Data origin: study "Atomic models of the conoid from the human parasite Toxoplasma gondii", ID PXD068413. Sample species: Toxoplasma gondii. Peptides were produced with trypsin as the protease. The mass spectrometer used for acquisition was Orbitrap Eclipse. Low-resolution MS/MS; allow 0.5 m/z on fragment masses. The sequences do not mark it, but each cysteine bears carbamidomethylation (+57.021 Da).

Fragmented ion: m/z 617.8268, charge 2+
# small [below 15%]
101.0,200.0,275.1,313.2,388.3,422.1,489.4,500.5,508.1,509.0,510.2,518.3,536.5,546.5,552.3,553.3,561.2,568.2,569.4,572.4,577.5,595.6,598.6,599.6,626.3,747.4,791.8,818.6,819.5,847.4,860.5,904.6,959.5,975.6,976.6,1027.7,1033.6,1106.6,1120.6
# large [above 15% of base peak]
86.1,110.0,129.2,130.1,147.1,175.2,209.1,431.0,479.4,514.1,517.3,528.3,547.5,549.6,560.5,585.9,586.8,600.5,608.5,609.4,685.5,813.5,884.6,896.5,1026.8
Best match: KAQAEM[+15.9949]ATQIK
Estimated confidence: 99%
PTMs: oxidation on M6
Theoretical neutral mass: 1233.6387 Da
Error: +0.3 ppm
Bond coverage: 8 of 10
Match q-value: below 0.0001
Protein's organism: Toxoplasma gondii
Residues the ladder does not order: Q3-E5
Fragment annotation:
| m/z | ion |
|---|---|
| 86.1 | imm(L/I) |
| 101.0 | a1 |
| 129.2 | y1-H2O |
| 147.1 | y1 |
| 200.0 | b2 |
| 388.3 | y3 |
| 489.4 | y4 |
| 510.2 | b5-H2O |
| 528.3 | b5 |
| 560.5 | y5 |
| 608.5 | precursor-H2O++ |
| 847.4 | b8 |
| 975.6 | b9 |
| 976.6 | b9 13C |
| 1106.6 | y10 |